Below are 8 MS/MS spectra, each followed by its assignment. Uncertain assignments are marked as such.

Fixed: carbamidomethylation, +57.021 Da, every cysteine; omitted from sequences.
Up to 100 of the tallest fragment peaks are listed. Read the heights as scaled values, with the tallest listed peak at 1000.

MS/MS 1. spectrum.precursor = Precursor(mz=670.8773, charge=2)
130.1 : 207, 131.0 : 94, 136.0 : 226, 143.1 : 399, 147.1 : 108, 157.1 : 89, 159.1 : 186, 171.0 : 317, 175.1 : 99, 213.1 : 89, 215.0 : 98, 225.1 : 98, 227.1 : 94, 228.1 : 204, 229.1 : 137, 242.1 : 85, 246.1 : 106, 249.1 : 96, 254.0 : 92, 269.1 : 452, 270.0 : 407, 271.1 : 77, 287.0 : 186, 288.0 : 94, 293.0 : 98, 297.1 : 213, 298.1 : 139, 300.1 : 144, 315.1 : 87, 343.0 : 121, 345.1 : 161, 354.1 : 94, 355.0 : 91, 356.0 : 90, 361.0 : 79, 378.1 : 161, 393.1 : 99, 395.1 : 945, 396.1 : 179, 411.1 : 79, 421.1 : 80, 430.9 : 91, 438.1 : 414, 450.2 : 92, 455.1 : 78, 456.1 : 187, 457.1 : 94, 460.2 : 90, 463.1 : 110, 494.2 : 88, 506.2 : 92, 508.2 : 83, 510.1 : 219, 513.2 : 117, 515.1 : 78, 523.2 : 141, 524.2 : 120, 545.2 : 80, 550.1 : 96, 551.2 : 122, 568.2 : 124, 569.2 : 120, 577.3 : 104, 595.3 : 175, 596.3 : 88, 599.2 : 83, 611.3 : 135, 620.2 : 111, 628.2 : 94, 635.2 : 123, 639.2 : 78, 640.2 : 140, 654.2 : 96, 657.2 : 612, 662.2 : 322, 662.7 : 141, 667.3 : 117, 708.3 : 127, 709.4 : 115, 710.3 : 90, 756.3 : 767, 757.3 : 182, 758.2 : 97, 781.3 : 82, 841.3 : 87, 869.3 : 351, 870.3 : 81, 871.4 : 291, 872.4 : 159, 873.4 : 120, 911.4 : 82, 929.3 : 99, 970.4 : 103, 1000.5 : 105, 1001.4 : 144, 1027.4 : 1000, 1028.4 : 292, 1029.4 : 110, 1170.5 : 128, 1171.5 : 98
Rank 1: AVGLEYISYVVK 99%
Elemental formula: C64H101N13O18; Cleavages seen: 10 of 11
Fragment annotation: 136.0 [imm Y], 143.1 [a2], 147.1 [y1], 171.0 [b2], 228.1 [b3], 246.1 [y2], 345.1 [y3], 508.2 [y4], 595.3 [y5], 596.3 [y5 M+1], 708.3 [y6], 871.4 [y7], 872.4 [y7 M+1], 1000.5 [y8], 1170.5 [y10], 1171.5 [y10 M+1]

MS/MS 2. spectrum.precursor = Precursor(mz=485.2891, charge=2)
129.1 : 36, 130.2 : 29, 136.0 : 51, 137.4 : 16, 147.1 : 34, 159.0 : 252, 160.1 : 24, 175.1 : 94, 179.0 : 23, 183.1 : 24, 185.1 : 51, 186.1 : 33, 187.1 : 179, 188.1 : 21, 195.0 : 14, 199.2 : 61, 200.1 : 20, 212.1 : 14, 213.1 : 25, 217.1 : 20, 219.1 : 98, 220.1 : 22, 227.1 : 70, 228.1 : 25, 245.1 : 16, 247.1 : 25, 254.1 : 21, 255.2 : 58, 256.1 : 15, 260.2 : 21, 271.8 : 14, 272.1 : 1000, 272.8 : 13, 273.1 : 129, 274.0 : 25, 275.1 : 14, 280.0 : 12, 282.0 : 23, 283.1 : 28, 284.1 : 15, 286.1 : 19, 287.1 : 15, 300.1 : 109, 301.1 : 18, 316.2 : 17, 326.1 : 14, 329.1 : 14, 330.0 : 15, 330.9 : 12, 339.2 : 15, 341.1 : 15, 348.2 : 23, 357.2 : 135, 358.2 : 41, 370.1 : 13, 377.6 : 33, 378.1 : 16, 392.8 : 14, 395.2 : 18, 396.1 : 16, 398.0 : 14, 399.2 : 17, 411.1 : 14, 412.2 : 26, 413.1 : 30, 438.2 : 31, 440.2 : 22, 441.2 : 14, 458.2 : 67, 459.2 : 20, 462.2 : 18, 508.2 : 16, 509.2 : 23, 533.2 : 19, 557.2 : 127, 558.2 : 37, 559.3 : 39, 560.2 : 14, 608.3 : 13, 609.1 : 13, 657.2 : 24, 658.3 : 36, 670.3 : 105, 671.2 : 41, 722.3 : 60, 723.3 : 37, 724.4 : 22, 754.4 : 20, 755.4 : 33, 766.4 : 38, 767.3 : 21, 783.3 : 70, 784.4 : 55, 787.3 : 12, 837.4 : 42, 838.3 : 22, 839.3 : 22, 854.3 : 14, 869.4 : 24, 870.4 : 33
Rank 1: SVLLVADPR 99%
Elemental formula: C43H76N12O13; Cleavages seen: 5 of 8
Fragment annotation: 159.0 [a2], 175.1 [y1], 187.1 [b2], 254.1 [y2-H2O], 255.2 [y2-NH3], 272.1 [y2 or a3], 300.1 [b3], 413.1 [b4], 440.2 [y4-H2O], 458.2 [y4], 459.2 [y4 M+1], 557.2 [y5], 558.2 [y5 M+1], 670.3 [y6], 671.2 [y6 M+1], 766.4 [y7-NH3], 767.3 [y7-NH3 M+1], 783.3 [y7]

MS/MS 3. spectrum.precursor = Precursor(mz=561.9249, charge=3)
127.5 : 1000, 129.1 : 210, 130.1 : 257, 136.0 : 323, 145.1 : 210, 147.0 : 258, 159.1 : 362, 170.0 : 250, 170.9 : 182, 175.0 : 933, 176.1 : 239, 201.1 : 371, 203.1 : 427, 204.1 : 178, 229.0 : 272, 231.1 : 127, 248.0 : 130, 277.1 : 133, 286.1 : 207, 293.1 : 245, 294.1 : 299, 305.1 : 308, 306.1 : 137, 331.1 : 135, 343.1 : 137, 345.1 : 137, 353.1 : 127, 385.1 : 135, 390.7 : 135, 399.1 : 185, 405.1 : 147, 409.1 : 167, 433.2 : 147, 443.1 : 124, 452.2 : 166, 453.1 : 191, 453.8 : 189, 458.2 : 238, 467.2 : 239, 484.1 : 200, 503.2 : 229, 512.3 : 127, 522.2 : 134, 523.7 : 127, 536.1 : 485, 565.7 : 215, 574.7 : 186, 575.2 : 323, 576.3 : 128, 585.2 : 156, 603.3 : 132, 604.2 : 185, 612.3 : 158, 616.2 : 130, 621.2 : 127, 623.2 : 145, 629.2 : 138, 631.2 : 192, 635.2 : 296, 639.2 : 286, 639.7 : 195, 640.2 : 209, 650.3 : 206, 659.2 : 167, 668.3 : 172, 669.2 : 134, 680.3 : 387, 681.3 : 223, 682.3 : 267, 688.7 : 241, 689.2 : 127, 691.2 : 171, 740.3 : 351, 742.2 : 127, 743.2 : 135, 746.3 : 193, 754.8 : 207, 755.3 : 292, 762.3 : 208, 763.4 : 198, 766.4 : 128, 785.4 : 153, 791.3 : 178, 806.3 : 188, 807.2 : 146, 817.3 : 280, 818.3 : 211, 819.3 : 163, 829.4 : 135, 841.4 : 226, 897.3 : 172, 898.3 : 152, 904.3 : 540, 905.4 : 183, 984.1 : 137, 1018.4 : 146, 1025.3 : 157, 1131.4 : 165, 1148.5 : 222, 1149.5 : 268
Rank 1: WYEGMLSHGYEGVR 99%
Elemental formula: C76H106N20O22S; Cleavages seen: 8 of 13
Fragment annotation: 136.0 [imm Y], 159.1 [imm W], 175.0 [y1], 331.1 [y3], 409.1 [y7^2+], 443.1 [y4-NH3], 536.1 [b4], 575.2 [y10^2+], 603.3 [y11^2+], 623.2 [y5], 639.2 [a5], 680.3 [y6], 681.3 [y6 M+1], 740.3 [y13-H2O^2+], 755.3 [b13^2+], 762.3 [b6-H2O], 817.3 [y7], 904.3 [y8], 905.4 [y8 M+1], 1148.5 [y10]

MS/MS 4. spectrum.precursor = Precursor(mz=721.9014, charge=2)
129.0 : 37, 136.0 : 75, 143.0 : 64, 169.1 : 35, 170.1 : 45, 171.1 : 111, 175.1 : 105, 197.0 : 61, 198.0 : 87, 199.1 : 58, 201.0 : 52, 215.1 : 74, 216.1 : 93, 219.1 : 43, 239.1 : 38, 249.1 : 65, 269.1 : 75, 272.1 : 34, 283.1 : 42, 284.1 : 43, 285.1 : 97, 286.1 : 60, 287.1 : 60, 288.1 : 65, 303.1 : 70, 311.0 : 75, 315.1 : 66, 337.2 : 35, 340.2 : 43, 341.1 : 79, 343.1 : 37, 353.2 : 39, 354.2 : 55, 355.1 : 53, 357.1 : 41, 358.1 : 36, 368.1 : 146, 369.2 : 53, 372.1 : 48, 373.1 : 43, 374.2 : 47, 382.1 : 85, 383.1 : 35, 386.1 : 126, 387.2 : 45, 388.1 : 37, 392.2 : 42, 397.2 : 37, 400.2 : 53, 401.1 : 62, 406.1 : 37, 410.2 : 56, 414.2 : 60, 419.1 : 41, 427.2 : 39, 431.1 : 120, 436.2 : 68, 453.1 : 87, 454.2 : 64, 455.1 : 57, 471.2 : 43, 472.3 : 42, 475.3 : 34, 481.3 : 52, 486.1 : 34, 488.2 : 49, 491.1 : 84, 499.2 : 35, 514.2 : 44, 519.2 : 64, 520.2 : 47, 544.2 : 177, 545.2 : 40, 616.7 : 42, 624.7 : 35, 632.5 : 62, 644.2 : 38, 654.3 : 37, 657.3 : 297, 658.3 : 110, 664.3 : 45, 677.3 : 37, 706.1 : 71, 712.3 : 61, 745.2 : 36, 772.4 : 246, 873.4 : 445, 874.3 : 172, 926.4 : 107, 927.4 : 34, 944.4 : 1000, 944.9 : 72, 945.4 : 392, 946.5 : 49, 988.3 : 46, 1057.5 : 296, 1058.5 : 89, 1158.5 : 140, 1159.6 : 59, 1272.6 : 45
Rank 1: VANTIATDILQQR 99%
Elemental formula: C61H107N19O21; Cleavages seen: 11 of 12
Fragment annotation: 143.0 [a2], 171.1 [b2], 175.1 [y1], 285.1 [b3], 303.1 [y2], 368.1 [b4-H2O], 386.1 [b4], 387.2 [b4 M+1], 414.2 [y3-NH3], 431.1 [y3], 471.2 [a5], 499.2 [b5], 544.2 [y4], 545.2 [y4 M+1], 654.3 [b7-NH3], 657.3 [y5], 658.3 [y5 M+1], 772.4 [y6], 873.4 [y7], 874.3 [y7 M+1], 926.4 [y8-H2O], 944.4 [y8], 1057.5 [y9], 1058.5 [y9 M+1], 1158.5 [y10], 1159.6 [y10 M+1], 1272.6 [y11]

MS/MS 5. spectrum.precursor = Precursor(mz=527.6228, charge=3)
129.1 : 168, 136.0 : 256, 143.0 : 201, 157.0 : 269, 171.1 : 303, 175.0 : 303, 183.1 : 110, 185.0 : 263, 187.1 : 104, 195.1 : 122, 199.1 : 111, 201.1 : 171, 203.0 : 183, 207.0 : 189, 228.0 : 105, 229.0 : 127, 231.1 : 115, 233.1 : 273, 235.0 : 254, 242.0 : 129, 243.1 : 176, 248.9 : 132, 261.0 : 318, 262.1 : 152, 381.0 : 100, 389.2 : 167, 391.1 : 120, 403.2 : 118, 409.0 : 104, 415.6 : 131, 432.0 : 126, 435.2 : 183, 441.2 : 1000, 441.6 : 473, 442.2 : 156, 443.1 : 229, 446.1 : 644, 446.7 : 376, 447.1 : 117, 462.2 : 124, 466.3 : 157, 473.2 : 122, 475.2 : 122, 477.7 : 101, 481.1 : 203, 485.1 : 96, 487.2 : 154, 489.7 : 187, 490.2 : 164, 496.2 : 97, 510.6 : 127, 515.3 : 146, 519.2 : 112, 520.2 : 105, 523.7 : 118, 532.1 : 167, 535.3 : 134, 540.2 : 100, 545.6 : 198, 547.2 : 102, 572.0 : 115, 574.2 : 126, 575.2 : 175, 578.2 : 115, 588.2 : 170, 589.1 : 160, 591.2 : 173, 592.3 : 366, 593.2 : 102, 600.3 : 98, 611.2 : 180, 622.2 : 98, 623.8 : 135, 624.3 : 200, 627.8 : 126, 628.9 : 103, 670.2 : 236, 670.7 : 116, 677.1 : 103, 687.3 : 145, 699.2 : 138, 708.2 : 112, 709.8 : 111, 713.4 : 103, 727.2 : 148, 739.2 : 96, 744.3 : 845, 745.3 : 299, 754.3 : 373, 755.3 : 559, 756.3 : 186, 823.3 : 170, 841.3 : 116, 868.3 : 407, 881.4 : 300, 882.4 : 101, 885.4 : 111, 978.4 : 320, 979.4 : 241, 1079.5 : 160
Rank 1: AGIFITPHGSINTPR 99%
Elemental formula: C71H113N21O20; Cleavages seen: 12 of 14
Fragment annotation: 129.1 [b2], 175.0 [y1], 242.0 [b3], 389.2 [b4], 441.2 [y8^2+], 487.2 [y4], 489.7 [y9^2+], 540.2 [y10^2+], 600.3 [y5], 670.2 [y12^2+ or y6-NH3], 687.3 [y6], 744.3 [y7], 745.3 [y7 M+1], 755.3 [y14^2+], 881.4 [y8], 882.4 [y8 M+1], 978.4 [y9], 979.4 [y9 M+1], 1079.5 [y10]

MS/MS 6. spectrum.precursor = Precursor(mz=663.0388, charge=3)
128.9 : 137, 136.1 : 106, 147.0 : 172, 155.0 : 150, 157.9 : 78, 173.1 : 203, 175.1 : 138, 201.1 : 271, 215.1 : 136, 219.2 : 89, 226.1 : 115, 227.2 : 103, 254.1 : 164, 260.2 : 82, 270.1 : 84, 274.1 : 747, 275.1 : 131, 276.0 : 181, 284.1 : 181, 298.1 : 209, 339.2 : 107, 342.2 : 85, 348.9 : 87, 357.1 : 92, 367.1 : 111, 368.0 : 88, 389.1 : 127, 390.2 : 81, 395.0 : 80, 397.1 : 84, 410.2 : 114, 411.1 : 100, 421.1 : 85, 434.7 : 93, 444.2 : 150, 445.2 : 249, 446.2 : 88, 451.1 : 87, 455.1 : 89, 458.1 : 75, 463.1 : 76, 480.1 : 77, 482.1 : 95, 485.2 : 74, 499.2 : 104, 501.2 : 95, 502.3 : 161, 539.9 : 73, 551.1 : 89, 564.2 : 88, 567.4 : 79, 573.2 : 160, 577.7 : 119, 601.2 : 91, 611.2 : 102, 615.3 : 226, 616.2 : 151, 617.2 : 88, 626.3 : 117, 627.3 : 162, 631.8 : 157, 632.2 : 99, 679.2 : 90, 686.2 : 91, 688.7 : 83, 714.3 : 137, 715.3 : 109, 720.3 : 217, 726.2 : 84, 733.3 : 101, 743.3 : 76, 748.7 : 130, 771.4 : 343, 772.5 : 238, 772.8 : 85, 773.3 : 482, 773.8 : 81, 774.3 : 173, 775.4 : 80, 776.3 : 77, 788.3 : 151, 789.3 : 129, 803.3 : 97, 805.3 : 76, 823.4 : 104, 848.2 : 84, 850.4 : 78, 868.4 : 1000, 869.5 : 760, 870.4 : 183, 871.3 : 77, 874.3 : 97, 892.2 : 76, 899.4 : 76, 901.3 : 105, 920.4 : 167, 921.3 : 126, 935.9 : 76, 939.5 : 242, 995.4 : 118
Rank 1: SLKPEAFFQAPGVILDVR 99%
Elemental formula: C93H147N23O25; Cleavages seen: 13 of 17
Fragment annotation: 157.9 [y1-NH3], 175.1 [y1], 201.1 [b2], 274.1 [y2], 389.1 [y3], 485.2 [y4-NH3], 502.3 [y4], 615.3 [y5], 626.3 [b6], 714.3 [y6], 743.3 [b14^2+], 771.4 [y7], 773.3 [b7], 850.4 [y8-H2O], 868.4 [y8], 920.4 [b8], 921.3 [b8 M+1], 939.5 [y9]

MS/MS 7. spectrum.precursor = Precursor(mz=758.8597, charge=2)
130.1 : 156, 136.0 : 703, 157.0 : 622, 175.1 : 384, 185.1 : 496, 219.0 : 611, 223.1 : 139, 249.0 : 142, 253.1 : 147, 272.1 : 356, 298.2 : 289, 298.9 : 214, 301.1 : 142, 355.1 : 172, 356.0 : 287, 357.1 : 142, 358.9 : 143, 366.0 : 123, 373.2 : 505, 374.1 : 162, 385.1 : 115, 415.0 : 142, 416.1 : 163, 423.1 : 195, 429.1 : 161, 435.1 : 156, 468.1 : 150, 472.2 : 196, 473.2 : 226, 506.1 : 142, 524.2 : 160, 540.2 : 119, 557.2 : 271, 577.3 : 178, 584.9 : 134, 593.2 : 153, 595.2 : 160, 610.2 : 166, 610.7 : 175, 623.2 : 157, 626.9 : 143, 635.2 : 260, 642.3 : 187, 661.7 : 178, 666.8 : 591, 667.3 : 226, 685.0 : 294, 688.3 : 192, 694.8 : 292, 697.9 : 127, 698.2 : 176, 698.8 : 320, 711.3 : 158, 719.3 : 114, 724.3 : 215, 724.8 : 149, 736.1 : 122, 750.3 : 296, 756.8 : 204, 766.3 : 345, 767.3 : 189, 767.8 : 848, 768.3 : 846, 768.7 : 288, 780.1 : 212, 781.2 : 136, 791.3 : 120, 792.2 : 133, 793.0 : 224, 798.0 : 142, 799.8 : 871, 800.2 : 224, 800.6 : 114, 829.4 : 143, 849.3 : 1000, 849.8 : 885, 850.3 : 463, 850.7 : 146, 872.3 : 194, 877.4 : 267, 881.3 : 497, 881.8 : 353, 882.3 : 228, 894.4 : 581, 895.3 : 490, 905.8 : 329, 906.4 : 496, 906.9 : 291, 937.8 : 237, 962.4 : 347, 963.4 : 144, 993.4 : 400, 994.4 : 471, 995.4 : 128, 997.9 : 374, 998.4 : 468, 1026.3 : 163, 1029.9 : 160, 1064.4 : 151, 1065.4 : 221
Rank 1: DSSYAVQMYVPTR 99%
Elemental formula: C66H101N17O22S; Cleavages seen: 7 of 12
Fragment annotation: 136.0 [imm Y], 157.0 [y1-H2O], 175.1 [y1], 185.1 [b2-H2O], 272.1 [b3-H2O], 373.2 [y3], 374.1 [y3 M+1], 435.1 [b4-H2O], 472.2 [y4], 506.1 [b5-H2O], 524.2 [b5], 623.2 [b6], 766.3 [y6], 767.3 [y6 M+1], 877.4 [y7-NH3], 894.4 [y7], 993.4 [y8], 1064.4 [y9]

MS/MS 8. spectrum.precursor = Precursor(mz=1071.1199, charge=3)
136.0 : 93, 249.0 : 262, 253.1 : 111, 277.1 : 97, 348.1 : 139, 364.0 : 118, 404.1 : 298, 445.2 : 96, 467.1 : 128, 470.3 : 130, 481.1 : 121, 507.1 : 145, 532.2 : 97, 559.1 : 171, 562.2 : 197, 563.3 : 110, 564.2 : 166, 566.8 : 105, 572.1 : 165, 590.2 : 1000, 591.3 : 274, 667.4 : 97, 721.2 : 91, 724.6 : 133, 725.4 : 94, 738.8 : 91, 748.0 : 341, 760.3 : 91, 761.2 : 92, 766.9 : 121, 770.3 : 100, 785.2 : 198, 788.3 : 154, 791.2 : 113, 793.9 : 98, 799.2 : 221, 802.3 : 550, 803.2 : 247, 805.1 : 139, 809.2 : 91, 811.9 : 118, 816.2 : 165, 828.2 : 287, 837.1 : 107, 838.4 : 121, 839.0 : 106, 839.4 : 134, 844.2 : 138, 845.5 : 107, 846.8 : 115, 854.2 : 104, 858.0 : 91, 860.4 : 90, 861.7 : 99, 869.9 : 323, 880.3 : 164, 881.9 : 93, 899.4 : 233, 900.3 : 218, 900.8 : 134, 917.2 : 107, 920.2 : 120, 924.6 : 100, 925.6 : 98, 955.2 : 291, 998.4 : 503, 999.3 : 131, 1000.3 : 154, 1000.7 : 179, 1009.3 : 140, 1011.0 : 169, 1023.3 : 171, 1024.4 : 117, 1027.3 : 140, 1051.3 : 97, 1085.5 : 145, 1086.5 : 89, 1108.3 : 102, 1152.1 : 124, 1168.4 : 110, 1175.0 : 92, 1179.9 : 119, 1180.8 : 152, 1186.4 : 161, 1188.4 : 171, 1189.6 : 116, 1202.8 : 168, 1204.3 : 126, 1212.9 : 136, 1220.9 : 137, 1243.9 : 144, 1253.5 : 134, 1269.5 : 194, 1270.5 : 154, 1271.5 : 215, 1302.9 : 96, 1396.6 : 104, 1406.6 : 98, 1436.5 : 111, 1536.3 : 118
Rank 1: IYAEMVGYGM[+15.9949]TCDAYHM[+15.9949]TSPVPDGEGATR 50% / IYAEM[+15.9949]VGYGM[+15.9949]TCDAYHMTSPVPDGEGATR 25% / IYAEM[+15.9949]VGYGMTCDAYHM[+15.9949]TSPVPDGEGATR 15%
Fragment annotation (top candidate): 136.0 [imm Y], 249.0 [a2], 277.1 [b2], 348.1 [b3], 404.1 [y4], 590.2 [y6], 591.3 [y6 M+1], 667.4 [y13^2+], 785.2 [y8-NH3], 802.3 [y8], 803.2 [y8 M+1], 998.4 [y10], 999.3 [y10 M+1], 1085.5 [y11], 1086.5 [y11 M+1], 1186.4 [y12]

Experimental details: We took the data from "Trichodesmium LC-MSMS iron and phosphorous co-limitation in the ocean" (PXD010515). organism=Trichodesmium erythraeum IMS101. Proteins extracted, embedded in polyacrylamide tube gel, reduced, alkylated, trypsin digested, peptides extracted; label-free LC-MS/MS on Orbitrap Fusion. Experimental condition: strain: IMS101. Digestion of the proteins employed trypsin. Instrument = Orbitrap Fusion. The fragment scans are low resolution (about ±0.5 m/z).